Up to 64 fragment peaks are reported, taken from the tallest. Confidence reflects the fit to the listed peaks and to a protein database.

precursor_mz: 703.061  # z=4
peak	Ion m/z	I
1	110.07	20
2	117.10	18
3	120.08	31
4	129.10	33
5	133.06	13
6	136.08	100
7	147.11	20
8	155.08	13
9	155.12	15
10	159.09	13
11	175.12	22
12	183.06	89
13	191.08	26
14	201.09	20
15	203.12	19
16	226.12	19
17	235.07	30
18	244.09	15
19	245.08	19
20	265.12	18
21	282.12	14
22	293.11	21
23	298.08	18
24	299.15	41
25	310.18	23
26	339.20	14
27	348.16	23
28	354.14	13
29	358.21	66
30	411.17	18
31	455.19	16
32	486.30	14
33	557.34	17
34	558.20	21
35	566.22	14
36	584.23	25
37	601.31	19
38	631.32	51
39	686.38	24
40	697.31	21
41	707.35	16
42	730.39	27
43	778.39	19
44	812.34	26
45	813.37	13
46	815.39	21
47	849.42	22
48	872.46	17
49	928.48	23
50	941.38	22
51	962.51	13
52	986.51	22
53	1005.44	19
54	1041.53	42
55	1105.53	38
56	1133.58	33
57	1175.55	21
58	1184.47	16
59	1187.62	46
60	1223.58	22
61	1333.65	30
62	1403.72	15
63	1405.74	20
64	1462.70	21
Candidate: SEHTELDEDQYEAEFNWEAKPNK
Posterior probability: 99%
PTMs: none; Elemental formula: C122H173N31O46; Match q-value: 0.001; Observed mass: 2808.215 Da; Residues whose order the peaks leave open: S1-H3, D9-Q10, A13-E14, P21-N22
Peak identities: 110.07 is imm. H, 120.08 is imm. F, 129.10 is y1-H2O, 136.08 is imm. Y, 147.11 is y1, 159.09 is imm. W, 348.16 is internal AEF, 354.14 is b3, 358.21 is y3, 455.19 is b4, 486.30 is y4, 557.34 is y5, 566.22 is b5-H2O, 584.23 is b5, 686.38 is y6, 697.31 is b6, 812.34 is b7, 872.46 is y7, 941.38 is b8, 986.51 is y8, 1133.58 is y9, 1184.47 is b10, 1333.65 is y11, 1462.70 is y12

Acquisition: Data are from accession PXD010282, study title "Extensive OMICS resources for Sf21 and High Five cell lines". Organisms in this study: Spodoptera frugiperda and Trichoplusia ni. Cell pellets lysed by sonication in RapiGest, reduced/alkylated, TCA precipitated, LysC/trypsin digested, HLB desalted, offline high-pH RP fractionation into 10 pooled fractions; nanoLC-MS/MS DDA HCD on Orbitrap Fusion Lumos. Digestion protease: trypsin. Where isotope peaks gave a fragment's charge, it was converted to its singly charged m/z.